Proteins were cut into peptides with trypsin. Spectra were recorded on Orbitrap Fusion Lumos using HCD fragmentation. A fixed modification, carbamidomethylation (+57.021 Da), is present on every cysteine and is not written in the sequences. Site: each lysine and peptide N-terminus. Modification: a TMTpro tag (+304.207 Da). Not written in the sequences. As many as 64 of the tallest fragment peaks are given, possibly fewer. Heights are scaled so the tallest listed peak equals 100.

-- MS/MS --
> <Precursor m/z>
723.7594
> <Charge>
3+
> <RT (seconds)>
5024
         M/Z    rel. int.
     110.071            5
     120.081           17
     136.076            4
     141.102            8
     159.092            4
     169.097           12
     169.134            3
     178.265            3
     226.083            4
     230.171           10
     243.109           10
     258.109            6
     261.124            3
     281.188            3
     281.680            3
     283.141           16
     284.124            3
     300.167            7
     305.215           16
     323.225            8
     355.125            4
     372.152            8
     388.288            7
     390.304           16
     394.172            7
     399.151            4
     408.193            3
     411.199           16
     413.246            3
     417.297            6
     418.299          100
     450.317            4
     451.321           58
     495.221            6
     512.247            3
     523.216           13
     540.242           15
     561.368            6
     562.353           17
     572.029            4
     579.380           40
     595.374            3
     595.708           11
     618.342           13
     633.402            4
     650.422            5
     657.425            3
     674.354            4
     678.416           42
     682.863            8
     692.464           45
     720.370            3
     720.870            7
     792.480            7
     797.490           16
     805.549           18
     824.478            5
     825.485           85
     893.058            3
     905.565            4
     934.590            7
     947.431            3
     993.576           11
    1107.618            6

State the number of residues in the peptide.
The peptide is 13 residues long.

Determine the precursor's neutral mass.
2168.256 Da; that is (m/z − 1.00728) times 3.

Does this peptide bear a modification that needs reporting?
Modifications to report: none.

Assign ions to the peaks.
y1+ +K (451.321); y2+ +Q (579.380); y3+ +L (692.464); y4+ +I (805.549); y5+ +E (934.590); b1+ +I (418.299); b3+ +PY (678.416); b4+ +F (825.485); b6+ +PA (993.576); b7+ +N (1107.618); y2-H2O+ (561.368); y2-NH3+ (562.353); y2-NH3++ (281.680); a1+ (390.304); a3+ (650.422); a4+ (797.490); int. PA-CO (141.102); int. PA (169.097); int. NQ (243.109); int. QE (258.109); int. PY (261.124); int. PAN (283.141); int. NQE (372.152); int. PYF (408.193); int. PANQ (411.199); int. PANQE (540.242); F immonium (120.081); Y immonium (136.076); intact tag (305.215)

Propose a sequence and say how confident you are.
IPYFPANQEILQK (99%)

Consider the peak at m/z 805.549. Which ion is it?
m/z 805.549 is y4+: the last 4 residues (ILQK), charge 1+.

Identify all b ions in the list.
b1, b3, b4, b6 and b7.